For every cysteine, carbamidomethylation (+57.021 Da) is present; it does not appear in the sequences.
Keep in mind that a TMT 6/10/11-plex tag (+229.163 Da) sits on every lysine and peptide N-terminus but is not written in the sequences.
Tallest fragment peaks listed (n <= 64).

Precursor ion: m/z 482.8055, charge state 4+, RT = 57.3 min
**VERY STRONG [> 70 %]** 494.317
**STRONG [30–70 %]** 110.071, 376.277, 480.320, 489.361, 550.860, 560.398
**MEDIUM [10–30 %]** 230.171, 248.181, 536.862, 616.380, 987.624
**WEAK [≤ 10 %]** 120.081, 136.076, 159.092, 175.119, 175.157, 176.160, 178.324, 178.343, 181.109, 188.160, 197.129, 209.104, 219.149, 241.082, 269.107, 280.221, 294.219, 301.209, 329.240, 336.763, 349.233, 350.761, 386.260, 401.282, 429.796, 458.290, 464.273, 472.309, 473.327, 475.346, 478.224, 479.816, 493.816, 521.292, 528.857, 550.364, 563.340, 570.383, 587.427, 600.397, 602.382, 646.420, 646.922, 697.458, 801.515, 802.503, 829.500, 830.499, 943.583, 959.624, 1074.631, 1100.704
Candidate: KITGEIMHALK
Confidence: 99%
Precursor error: +1.6 ppm
Explained intensity: 70%
Bonds covered: 10 of 10
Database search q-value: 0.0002
Protein: PDZ and LIM domain protein 7 (PDLIM7, Q9NR12)
Residues: 347-357
Precursor neutral mass: 1927.193 Da
Interpreted peaks:
* 110.07 = immonium H
* 181.11 = int. HA-CO
* 209.10 = int. HA
* 230.17 = tag ion
* 269.11 = int. MH
* 294.22 = b1 2+
* 349.23 = y4 2+
* 350.76 = b2 2+
* 376.28 = y1
* 401.28 = b3 2+
* 429.80 = b4 2+
* 489.36 = y2
* 494.32 = b5 2+
* 550.86 = b6 2+
* 560.40 = y3
* 587.43 = b1
* 616.38 = b7 2+
* 697.46 = y4
* 987.62 = b5
* 1100.70 = b6

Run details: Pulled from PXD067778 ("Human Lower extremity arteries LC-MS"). Taxon: Homo sapiens. Conditions of this sample: material: lower extremity artery. The digest was prepared with trypsin. Spectra were recorded on TripleTOF 5600 using HCD fragmentation.